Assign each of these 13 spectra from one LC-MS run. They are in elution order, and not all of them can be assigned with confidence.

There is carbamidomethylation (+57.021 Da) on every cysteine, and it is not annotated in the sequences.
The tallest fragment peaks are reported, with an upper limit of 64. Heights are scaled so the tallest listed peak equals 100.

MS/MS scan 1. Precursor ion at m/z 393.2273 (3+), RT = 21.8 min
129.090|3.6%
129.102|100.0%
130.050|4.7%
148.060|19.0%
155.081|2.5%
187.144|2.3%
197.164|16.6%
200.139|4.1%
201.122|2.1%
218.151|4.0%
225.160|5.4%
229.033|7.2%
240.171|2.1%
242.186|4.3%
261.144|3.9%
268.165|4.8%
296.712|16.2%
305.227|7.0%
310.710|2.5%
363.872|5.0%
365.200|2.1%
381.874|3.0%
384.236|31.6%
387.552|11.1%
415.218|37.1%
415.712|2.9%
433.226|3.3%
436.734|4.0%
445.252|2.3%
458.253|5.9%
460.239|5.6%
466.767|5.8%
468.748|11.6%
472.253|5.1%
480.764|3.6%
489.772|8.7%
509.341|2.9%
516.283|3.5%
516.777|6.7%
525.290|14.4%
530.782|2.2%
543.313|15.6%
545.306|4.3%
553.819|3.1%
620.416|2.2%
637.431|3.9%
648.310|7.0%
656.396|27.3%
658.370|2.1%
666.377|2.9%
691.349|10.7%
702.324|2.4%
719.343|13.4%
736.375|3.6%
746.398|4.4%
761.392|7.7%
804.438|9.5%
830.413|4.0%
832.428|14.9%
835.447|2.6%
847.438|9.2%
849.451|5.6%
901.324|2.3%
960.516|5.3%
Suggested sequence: KLTFRENAKA 99%
Mods: none
Theoretical neutral mass: 1176.6615 Da
Mass error: -1.2 ppm
Matched peaks: 200.14 = y2-H2O, 201.12 = y2-NH3, 218.15 = y2, 225.16 = b2-NH3, 242.19 = b2, 387.55 = p-NH3³⁺, 436.73 = b7-NH3²⁺, 445.25 = b7²⁺, 460.24 = y8-NH3²⁺, 468.75 = y8²⁺, 472.25 = b8-NH3²⁺, 480.76 = b8²⁺, 516.28 = y9-H2O²⁺, 516.78 = y9-NH3²⁺, 525.29 = y9²⁺, 835.45 = y7, 960.52 = b8

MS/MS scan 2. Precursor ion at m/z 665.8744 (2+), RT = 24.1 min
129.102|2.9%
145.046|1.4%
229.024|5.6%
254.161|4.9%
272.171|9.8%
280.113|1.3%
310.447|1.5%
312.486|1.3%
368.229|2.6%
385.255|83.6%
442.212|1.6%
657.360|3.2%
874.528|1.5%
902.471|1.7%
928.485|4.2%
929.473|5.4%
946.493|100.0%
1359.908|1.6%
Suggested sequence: KSTGLRTSDPRL 60%
Matched peaks: 254.16 = PR internal, 368.23 = y3-NH3, 385.26 = y3, 657.36 = p-NH3²⁺, 928.49 = b9-H2O, 929.47 = b9-NH3, 946.49 = b9

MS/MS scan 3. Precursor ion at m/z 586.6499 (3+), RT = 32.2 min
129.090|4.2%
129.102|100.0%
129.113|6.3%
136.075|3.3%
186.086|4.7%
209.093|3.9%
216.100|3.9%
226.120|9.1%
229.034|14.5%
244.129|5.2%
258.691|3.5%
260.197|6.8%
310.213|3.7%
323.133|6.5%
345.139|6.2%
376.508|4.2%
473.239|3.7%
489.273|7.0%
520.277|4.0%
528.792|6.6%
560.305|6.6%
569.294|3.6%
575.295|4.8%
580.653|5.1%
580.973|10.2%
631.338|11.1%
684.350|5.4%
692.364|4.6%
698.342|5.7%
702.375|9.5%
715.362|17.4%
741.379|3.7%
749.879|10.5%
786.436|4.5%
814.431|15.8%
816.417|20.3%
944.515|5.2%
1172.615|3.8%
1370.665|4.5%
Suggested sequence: KSQELEVKNAAANDKL 99%
Mods: none
Theoretical neutral mass: 1756.9319 Da
Mass error: -2.3 ppm
Matched peaks: 186.09 = NA internal, 244.13 = DK internal, 260.20 = y2, 345.14 = SQE internal, 473.24 = b4, 489.27 = y4, 520.28 = b9-NH3²⁺, 528.79 = b9²⁺, 560.31 = y5, 569.29 = b5-NH3, 580.65 = p-H2O³⁺, 580.97 = p-NH3³⁺, 631.34 = y6, 692.36 = b13²⁺, 698.34 = b6-NH3, 702.38 = y7, 715.36 = b6, 741.38 = b14-NH3²⁺, 749.88 = b14²⁺, 786.44 = a7, 814.43 = b7, 816.42 = y8, 944.52 = y9, 1172.62 = y11

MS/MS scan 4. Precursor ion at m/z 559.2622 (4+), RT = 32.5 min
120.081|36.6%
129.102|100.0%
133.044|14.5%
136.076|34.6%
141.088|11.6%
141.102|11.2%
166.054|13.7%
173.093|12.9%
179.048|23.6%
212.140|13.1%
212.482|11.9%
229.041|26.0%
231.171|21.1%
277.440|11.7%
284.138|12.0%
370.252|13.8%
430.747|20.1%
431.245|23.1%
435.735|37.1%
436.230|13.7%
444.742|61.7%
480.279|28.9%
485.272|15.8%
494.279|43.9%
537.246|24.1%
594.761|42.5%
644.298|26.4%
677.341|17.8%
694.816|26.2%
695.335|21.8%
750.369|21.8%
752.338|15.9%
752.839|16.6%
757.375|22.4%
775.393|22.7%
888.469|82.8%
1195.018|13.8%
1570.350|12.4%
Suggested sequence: KVEWTSDTVDNEHMGRRSS 90%
Mods: none
Theoretical neutral mass: 2233.0182 Da
Mass error: +0.7 ppm
Matched peaks: 537.25 = y9²⁺, 594.76 = y10²⁺, 644.30 = y11²⁺, 694.82 = y12²⁺, 752.34 = y13²⁺, 752.84 = y13²⁺ M+1

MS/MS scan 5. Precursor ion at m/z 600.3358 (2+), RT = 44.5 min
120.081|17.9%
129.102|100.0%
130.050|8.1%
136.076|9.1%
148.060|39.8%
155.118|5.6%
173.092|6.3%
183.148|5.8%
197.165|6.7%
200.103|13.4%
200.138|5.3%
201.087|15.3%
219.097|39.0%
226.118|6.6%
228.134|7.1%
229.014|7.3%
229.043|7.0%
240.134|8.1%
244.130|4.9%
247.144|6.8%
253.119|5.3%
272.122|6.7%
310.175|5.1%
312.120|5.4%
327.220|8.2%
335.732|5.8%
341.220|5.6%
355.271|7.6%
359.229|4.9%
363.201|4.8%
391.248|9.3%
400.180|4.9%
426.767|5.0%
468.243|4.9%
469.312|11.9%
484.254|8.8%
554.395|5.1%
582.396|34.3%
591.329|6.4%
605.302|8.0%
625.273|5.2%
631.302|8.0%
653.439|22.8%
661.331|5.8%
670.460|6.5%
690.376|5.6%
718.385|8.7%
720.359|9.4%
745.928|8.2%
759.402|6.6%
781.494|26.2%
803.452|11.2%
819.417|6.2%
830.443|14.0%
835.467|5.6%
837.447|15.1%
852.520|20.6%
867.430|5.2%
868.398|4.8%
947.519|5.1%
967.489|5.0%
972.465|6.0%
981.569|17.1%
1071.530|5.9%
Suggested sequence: KQVLLAQAEAE 99%
Mods: none
Theoretical neutral mass: 1198.6558 Da
Mass error: +1.1 ppm
Matched peaks: 130.05 = y1-H2O, 148.06 = y1, 201.09 = y2-H2O, 219.10 = y2, 240.13 = b2-NH3, 272.12 = AEA internal, 327.22 = b6²⁺, 341.22 = QVL internal, 391.25 = b7²⁺, 400.18 = AQAE internal, 426.77 = b8²⁺, 469.31 = b4, 582.40 = b5, 591.33 = p-H2O²⁺, 781.49 = b7, 852.52 = b8, 981.57 = b9

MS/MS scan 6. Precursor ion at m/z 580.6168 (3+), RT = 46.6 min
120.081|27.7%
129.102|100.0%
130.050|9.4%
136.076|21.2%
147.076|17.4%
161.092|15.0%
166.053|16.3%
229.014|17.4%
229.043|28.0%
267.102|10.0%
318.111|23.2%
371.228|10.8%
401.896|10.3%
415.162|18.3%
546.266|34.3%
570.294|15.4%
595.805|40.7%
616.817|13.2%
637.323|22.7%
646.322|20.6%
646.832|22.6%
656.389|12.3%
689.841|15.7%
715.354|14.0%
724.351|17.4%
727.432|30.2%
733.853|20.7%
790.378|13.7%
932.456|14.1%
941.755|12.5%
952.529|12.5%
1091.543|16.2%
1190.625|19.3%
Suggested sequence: KMDENRFVAVTSSNAA 90%
Mods: none
Theoretical neutral mass: 1738.8308 Da
Mass error: -1.3 ppm
Matched peaks: 120.08 = F immonium, 161.09 = y2, 371.23 = VAVT internal, 546.27 = b9²⁺, 595.81 = b10²⁺, 637.32 = b11-H2O²⁺, 646.32 = b11²⁺, 689.84 = b12²⁺, 724.35 = b13-H2O²⁺, 790.38 = b14²⁺, 1091.54 = b9

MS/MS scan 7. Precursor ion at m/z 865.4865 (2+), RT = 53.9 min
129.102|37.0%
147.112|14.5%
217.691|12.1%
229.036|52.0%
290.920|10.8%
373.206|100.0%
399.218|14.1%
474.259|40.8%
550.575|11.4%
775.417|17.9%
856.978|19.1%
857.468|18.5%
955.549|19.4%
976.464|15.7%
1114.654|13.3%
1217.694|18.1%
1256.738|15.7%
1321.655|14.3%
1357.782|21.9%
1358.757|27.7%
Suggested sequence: KGISQTNLITTVTPEK 90%
Mods: none
Theoretical neutral mass: 1728.9622 Da
Mass error: -2.1 ppm
Matched peaks: 129.10 = y1-H2O, 147.11 = y1, 373.21 = y3, 474.26 = y4, 775.42 = y7, 856.98 = p-NH3²⁺, 955.55 = b9, 1256.74 = b12, 1357.78 = b13

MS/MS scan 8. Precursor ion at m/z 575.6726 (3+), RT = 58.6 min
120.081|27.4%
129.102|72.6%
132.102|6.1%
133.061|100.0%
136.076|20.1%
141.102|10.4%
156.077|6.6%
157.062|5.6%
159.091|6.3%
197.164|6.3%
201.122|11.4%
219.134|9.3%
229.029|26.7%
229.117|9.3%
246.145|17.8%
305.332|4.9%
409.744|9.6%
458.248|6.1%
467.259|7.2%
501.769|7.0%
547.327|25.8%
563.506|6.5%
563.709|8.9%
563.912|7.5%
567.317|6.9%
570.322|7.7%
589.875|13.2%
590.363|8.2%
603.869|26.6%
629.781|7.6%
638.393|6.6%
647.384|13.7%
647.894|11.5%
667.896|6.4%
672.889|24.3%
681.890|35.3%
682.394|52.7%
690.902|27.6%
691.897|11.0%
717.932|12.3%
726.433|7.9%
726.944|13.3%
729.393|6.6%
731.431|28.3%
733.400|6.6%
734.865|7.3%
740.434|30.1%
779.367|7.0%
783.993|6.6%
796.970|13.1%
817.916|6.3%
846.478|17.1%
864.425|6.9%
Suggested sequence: KIKARGLPDNISSVLN 90%
Mods: none
Theoretical neutral mass: 1723.9945 Da
Mass error: +0.9 ppm
Matched peaks: 133.06 = y1, 201.12 = IS internal, 229.12 = y2-NH3, 246.15 = y2, 547.33 = b10²⁺, 603.87 = b11²⁺, 647.38 = b12²⁺, 681.89 = b13-H2O²⁺, 682.39 = b13-NH3²⁺, 690.90 = b13²⁺, 731.43 = b14-H2O²⁺, 740.43 = b14²⁺, 796.97 = b15²⁺

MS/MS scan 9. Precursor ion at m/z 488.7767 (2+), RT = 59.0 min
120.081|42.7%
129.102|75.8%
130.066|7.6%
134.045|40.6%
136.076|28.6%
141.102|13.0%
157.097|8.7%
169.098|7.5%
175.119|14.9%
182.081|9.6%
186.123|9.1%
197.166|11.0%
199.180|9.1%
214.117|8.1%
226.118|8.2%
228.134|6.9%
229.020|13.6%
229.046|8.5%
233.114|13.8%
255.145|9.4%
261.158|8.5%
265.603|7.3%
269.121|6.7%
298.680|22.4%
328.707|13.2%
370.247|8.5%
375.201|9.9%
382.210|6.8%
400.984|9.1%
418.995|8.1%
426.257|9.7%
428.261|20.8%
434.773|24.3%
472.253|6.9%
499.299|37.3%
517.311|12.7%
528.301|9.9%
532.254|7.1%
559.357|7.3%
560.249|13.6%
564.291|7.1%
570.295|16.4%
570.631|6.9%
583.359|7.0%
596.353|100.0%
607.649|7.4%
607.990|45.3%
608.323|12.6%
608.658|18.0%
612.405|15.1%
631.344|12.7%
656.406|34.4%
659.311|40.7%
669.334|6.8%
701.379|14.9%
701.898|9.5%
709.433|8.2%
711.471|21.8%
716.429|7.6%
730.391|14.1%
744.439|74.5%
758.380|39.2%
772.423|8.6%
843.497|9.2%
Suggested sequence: KQLFLGGVD 60%; alternatively KQIFLGGVD 35%
The sequence fits with Ile and with Leu.
Matched peaks, taking the likeliest candidate: 120.08 = F immonium, 134.05 = y1, 214.12 = GGV internal, 228.13 = LGG internal, 233.11 = y2, 370.25 = b3, 375.20 = FLGG internal, 499.30 = b4-H2O, 517.31 = b4, 744.44 = b7, 843.50 = b8
Further peaks fit a co-eluting peptide: KGCDVVVIPAGVPR [z=3] - 175.12 = y1, 186.12 = b2, 428.26 = y4, 560.25 = b5, 596.35 = y6, 709.43 = y7, 758.38 = b7

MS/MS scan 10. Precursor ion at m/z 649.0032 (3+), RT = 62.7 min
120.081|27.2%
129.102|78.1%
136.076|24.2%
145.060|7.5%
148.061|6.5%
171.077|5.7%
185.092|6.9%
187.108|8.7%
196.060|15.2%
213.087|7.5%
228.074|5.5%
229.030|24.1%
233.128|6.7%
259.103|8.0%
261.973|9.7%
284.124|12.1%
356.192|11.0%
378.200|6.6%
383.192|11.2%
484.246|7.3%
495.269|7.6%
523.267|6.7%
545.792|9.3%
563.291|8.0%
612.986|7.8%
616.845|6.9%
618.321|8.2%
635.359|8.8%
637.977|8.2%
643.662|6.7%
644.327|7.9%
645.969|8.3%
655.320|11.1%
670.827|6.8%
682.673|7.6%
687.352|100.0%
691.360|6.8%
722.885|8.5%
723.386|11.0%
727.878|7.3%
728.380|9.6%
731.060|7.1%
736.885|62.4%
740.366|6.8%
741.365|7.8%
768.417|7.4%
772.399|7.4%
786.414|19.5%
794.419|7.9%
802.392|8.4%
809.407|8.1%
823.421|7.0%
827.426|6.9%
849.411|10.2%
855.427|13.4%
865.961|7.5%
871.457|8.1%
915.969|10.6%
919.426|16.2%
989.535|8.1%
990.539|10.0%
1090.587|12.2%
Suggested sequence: KLGCRQFVTPADVVSGNP 90%
Mods: only the fixed ones
Theoretical neutral mass: 1943.9887 Da
Mass error: -0.5 ppm
Matched peaks: 120.08 = F immonium, 213.09 = y2-NH3, 259.10 = SGN internal, 284.12 = PAD internal, 383.19 = PADV internal, 495.27 = b8²⁺, 545.79 = b9²⁺, 687.35 = b12²⁺, 727.88 = b13-H2O²⁺, 728.38 = b13-NH3²⁺, 736.89 = b13²⁺, 740.37 = y8-H2O, 786.41 = b14²⁺, 855.43 = y9, 989.54 = b8, 990.54 = b8 M+1, 1090.59 = b9

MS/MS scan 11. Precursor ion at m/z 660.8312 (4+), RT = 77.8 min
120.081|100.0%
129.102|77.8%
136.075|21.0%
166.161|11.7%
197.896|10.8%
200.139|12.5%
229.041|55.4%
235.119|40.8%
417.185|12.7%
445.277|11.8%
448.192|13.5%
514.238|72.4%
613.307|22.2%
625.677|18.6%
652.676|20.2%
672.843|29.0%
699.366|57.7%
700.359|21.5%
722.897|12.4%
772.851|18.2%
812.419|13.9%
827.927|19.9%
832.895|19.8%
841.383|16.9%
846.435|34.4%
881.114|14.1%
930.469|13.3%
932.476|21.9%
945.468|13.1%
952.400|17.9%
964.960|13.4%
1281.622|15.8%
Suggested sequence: KAEVAAEFLNDRVPNCNVVPHFN 90%
Mods: only the fixed ones
Theoretical neutral mass: 2639.2915 Da
Mass error: +1.6 ppm
Matched peaks: 120.08 = F immonium, 200.14 = b2, 235.12 = PH internal, 417.19 = y3, 514.24 = y4, 613.31 = y5, 672.84 = b12²⁺, 699.37 = b7, 827.93 = b15²⁺, 832.90 = y14-NH3²⁺, 841.38 = y14²⁺, 846.44 = b8, 964.96 = b17²⁺

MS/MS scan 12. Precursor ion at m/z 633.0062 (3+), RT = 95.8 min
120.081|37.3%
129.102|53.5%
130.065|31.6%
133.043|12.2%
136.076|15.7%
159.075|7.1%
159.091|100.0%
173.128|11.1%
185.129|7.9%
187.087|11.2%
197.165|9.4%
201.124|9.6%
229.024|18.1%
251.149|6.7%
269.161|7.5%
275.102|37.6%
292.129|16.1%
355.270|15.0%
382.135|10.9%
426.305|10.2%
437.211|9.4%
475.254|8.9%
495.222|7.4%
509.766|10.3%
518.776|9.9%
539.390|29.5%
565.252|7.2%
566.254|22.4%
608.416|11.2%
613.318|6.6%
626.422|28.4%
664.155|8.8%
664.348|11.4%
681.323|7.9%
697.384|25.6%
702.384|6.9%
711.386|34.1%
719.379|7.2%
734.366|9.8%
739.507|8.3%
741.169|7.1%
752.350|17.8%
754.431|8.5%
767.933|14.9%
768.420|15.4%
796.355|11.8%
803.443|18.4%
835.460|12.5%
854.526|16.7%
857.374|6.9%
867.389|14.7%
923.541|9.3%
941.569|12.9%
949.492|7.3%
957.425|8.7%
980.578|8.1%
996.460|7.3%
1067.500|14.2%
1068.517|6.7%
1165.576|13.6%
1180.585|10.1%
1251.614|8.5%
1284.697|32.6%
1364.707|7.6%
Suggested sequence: KLIALSIDSVEDHLAWS 99%
Mods: none
Theoretical neutral mass: 1895.9993 Da
Mass error: -1.3 ppm
Matched peaks: 159.09 = W immonium, 292.13 = y2, 355.27 = b3, 382.14 = EDH internal, 426.31 = b4, 437.21 = DHLA internal, 495.22 = EDHL internal, 539.39 = b5, 608.42 = b6-H2O, 613.32 = y5, 626.42 = b6, 702.38 = b13-H2O²⁺, 711.39 = b13²⁺, 739.51 = b7, 767.93 = b14²⁺, 803.44 = b15²⁺, 854.53 = b8, 857.37 = y7, 923.54 = b9-H2O, 941.57 = b9, 1284.70 = b12

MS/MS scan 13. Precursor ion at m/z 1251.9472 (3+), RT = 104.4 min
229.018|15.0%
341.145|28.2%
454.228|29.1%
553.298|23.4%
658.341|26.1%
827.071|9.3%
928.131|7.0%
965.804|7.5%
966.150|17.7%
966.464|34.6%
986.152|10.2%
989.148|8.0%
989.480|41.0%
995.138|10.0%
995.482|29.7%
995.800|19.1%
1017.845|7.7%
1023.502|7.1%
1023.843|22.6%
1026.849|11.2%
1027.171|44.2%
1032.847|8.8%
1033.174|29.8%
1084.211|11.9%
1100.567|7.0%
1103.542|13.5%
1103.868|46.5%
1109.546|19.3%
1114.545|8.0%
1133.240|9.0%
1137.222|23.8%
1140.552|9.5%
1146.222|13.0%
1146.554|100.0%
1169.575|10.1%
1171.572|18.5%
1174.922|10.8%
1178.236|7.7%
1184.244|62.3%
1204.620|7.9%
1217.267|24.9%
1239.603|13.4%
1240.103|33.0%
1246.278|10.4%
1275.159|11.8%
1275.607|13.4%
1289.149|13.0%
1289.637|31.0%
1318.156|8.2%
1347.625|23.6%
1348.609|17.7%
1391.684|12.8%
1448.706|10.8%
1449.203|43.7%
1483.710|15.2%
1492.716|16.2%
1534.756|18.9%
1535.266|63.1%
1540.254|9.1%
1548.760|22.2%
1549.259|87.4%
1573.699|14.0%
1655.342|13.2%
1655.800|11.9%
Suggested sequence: [Acetyl]-AATDLERFSNAEPEPRSLSLGGHVGFDSLPDQLVS 60%
Matched peaks: 658.34 = y6, 1103.54 = y10-NH3, 1239.60 = b23²⁺, 1240.10 = b23²⁺ M+1, 1246.28 = p-NH3³⁺, 1289.15 = b24²⁺, 1347.63 = b12, 1448.71 = b27²⁺, 1483.71 = b28-NH3²⁺, 1540.25 = b29-NH3²⁺, 1548.76 = b29²⁺, 1573.70 = b14

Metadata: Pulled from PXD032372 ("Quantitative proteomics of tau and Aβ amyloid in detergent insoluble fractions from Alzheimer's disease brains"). This sample is of Homo sapiens origin. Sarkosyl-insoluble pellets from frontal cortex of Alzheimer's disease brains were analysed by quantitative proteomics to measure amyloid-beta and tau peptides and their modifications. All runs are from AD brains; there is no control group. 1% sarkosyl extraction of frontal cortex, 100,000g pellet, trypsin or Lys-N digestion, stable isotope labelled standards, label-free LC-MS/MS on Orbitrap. Experimental condition: material: frontal cortex; clinical group: Alzheimer's disease. Proteins were digested with Lys-N. Instrument: Orbitrap Eclipse, HCD.